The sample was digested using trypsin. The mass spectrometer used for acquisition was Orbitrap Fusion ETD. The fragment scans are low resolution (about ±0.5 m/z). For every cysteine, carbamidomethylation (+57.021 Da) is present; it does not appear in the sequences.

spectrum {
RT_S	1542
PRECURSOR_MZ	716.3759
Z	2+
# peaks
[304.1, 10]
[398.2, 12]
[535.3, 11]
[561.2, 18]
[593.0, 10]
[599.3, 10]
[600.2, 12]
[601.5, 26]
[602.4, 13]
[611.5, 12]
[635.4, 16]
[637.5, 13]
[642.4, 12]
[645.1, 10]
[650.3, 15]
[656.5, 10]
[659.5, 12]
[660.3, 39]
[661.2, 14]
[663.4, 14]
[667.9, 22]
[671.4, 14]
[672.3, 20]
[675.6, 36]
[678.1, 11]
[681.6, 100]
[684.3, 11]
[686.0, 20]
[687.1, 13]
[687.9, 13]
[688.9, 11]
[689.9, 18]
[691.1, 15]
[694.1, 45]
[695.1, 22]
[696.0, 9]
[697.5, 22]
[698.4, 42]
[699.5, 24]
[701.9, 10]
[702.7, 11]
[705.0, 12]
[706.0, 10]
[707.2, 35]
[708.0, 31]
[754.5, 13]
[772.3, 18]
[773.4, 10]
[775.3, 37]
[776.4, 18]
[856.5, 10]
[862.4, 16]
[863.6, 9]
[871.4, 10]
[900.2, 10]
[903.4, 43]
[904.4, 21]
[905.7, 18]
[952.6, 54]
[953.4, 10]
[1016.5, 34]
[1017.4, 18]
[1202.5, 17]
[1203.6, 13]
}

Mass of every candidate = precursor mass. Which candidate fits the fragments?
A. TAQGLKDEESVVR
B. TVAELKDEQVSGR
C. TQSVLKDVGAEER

Final answer: C, TQSVLKDVGAEER. In terms of matched b and y ions, the counts are 1 for A, 2 for B and 10 for C.

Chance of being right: 0.99
Ion assignments:
| m/z | ion |
|---|---|
| 304.1 | y2 |
| 561.2 | y5 |
| 660.3 | y6 |
| 775.3 | y7 |
| 903.4 | y8 |
| 1016.5 | y9 |
| 1202.5 | y11 |
| 772.3 | b7 |
| 871.4 | b8 |
| 398.2 | b4-H2O |
| 707.2 | p-H2O++ |
| 661.2 | y6 13C |
| 773.4 | b7 13C |
| 776.4 | y7 13C |
| 904.4 | y8 13C |
| 1017.4 | y9 13C |
| 1203.6 | y11 13C |